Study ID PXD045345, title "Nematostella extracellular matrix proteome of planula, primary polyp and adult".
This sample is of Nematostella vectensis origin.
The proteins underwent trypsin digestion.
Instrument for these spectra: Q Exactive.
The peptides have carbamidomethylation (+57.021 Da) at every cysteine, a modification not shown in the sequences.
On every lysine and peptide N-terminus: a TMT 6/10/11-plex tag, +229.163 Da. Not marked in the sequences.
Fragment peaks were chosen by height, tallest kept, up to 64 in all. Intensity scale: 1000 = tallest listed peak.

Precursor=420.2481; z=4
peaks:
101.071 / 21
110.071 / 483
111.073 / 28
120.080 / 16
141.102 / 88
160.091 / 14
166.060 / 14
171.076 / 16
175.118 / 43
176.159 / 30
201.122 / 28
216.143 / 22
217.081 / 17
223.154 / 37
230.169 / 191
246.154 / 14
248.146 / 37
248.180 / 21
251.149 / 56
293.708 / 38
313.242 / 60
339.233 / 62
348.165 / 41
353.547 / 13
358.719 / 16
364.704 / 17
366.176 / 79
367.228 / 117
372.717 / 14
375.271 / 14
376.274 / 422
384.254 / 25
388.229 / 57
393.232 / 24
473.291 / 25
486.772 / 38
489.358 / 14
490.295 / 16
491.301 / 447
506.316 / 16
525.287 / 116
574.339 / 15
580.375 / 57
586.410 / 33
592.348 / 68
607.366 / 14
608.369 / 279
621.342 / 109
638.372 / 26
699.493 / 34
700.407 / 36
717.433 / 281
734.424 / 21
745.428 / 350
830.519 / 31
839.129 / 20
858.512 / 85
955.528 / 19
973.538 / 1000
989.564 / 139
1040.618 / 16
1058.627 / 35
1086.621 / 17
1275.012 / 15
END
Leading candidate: HQLHLDITDK, probability 99%
Mods: only the fixed ones
Formula: C69[13C]8H126N18[15N]2O21
Share of listed intensity explained: 77%
Bonds covered: 9 of 9
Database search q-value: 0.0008
Taxon: Nematostella vectensis
Observed mass: 1676.963 Da
Order taken from the database: none
Fragment ions:
* 101.071 = Q immonium
* 110.071 = H immonium
* 111.073 = H immonium isotope
* 217.081 = internal TD
* 223.154 = internal LH-CO
* 230.169 = intact tag
* 246.154 = y(2)++
* 248.146 = b(2)++
* 251.149 = internal LH
* 339.233 = a(1)
* 364.704 = b(4)-NH3++
* 366.176 = internal HLD
* 367.228 = b(1)
* 376.274 = y(1)
* 473.291 = y(2)-H2O
* 491.301 = y(2)
* 574.339 = y(3)-H2O
* 580.375 = a(3)
* 592.348 = y(3)
* 608.369 = b(3)
* 717.433 = a(4)
* 745.428 = b(4)
* 830.519 = a(5)
* 858.512 = b(5)
* 955.528 = b(6)-H2O
* 973.538 = b(6)
* 1058.627 = a(7)
* 1086.621 = b(7)